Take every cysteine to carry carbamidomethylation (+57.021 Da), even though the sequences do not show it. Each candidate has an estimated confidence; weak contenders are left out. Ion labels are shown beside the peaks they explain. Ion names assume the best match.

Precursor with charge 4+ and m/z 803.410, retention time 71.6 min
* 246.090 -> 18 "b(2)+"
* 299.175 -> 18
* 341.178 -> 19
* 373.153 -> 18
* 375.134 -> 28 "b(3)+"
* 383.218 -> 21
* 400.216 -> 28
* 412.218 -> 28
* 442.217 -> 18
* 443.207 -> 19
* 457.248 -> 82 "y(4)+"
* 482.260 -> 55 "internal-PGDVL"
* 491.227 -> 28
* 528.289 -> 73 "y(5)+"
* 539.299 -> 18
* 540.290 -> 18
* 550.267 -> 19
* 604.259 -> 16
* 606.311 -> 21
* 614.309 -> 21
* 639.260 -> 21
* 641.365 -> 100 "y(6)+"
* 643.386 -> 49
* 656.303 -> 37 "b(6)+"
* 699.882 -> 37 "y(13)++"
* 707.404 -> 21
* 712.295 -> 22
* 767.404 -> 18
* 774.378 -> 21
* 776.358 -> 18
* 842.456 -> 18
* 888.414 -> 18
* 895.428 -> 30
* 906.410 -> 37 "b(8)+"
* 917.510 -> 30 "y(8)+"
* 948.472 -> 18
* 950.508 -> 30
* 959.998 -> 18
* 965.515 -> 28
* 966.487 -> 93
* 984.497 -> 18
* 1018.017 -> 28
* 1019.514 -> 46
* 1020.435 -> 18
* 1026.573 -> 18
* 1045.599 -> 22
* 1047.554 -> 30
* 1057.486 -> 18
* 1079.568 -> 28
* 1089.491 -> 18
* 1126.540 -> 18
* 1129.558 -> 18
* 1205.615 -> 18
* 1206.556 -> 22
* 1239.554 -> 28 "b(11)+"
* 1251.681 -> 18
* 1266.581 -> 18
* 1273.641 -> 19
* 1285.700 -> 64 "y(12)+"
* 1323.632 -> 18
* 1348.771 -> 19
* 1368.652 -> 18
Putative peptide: MNEPLASYLGYTVNSATIPGDVLYIAGQPR (confidence 90%)
Formula: C144H224N36O45S
Calculated monoisotopic mass: 3209.6067 Da
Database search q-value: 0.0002
Protein match: Integrin alpha-1 (Itga1, Q3V3R4)
Species: Mus musculus
Precursor neutral mass: 3209.611 Da
Stretches of unproven order: M1-N2, P4-A6, S7-Y8, L9-Y11, T12-T17, P19-V22, L23-Y24, G27-R30

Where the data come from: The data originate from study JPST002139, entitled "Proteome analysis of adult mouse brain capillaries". Derived from Mus musculus. The study sets up a method to isolate brain capillaries from a single mouse brain for proteomic analysis of the blood-brain barrier. This deposit holds the adult mouse data: brain capillary fractions and whole brain lysates, later compared with neonatal capillary fractions. Conditions of this sample: time: adult. Digestion enzyme: trypsin. Source instrument: TripleTOF 5600.